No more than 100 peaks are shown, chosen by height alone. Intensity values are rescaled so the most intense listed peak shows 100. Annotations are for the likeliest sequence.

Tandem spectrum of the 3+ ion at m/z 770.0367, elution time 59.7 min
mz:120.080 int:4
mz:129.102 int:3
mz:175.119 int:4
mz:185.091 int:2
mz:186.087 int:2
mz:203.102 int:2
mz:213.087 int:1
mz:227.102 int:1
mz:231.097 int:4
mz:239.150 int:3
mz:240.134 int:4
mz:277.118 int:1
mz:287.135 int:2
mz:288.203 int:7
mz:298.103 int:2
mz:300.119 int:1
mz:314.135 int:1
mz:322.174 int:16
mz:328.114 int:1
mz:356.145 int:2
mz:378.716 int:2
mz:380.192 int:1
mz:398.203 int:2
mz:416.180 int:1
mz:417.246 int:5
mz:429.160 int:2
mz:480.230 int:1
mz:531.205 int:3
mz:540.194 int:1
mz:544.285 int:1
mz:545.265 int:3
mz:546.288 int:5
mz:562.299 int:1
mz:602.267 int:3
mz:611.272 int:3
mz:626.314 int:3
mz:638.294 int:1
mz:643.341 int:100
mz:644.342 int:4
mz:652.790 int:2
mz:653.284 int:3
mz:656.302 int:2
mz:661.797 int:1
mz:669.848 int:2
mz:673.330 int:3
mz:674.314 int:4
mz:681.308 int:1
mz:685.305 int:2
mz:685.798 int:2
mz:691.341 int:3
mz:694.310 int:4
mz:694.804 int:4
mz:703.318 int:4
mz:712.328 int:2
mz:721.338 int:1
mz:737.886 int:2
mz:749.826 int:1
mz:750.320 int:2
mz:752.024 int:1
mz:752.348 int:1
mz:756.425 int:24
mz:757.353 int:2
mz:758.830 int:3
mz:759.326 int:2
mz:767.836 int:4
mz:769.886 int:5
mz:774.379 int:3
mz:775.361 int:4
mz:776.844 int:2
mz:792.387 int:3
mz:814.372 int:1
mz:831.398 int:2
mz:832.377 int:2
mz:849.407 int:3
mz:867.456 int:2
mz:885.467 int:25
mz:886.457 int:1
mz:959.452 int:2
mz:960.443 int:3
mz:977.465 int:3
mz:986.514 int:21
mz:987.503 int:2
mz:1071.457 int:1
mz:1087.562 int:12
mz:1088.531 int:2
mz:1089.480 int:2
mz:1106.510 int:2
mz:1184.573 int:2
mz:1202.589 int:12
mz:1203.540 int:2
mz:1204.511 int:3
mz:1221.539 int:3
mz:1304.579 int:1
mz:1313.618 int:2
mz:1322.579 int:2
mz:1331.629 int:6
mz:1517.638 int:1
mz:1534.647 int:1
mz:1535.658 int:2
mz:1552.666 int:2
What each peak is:
  120.080 b(2)-H2O^2
  175.119 y(1)
  185.091 int TT-H2O
  186.087 int GQ
  203.102 int TT
  213.087 int ET-H2O
  227.102 int PE
  231.097 int ET
  239.150 b(2)-H2O
  240.134 b(2)-NH3
  277.118 int FE
  287.135 int TGQ
  288.203 y(2)
  322.174 y(5)^2
  356.145 int PEE
  378.716 y(6)^2
  398.203 b(4)-NH3
  416.180 int ETGQ
  417.246 y(3)
  480.230 b(9)-H2O^2
  544.285 y(9)^2
  546.288 y(4)
  562.299 b(5)
  602.267 b(11)-H2O^2
  611.272 b(11)^2
  626.314 y(5)-NH3
  643.341 y(5)
  644.342 y(5) isotope
  652.790 b(12)-H2O^2
  653.284 b(12)-NH3^2
  661.797 b(12)^2
  673.330 b(6)-H2O
  674.314 b(6)-NH3
  691.341 b(6)
  703.318 b(13)-H2O^2
  721.338 y(12)-H2O^2
  756.425 y(6)
  767.836 b(14)-H2O^2
  774.379 b(7)-H2O
  775.361 b(7)-NH3
  776.844 b(14)^2
  792.387 b(7)
  831.398 b(8)-H2O
  832.377 b(8)-NH3
  849.407 b(8)
  867.456 y(7)-H2O
  885.467 y(7)
  959.452 b(9)-H2O
  960.443 b(9)-NH3
  977.465 b(9)
  986.514 y(8)
  1087.562 y(9)
  1089.480 b(10)-NH3
  1106.510 b(10)
  1184.573 y(10)-H2O
  1202.589 y(10)
  1204.511 b(11)-NH3
  1221.539 b(11)
  1304.579 b(12)-H2O
  1313.618 y(11)-H2O
  1322.579 b(12)
  1331.629 y(11)
  1535.658 b(14)-NH3
  1552.666 b(14)
Proposed peptide: QKGTFETGQEDTTEIPEELR
Conf.: very high
Other possibilities: none found
Mods: none
Molecular formula: C97H154N26O39
Theoretical neutral mass: 2307.0866 Da
Bonds covered: 15 of 19
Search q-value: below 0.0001
Source protein: Inactive ATP-dependent zinc metalloprotease FTSHI 4 (KIW84_051984, A0A9D4WMH4)
Organism: Pisum sativum
Neutral mass: 2307.088 Da

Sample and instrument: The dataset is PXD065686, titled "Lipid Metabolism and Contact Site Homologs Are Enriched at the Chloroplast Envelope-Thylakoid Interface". The sample was taken from Lathyrus oleraceus. The sample: material: chloroplast membrane fraction; extract: sucrose gradient membrane fraction, in-gel tryptic digest. enzyme=trypsin. Instrument for these spectra: Orbitrap Eclipse.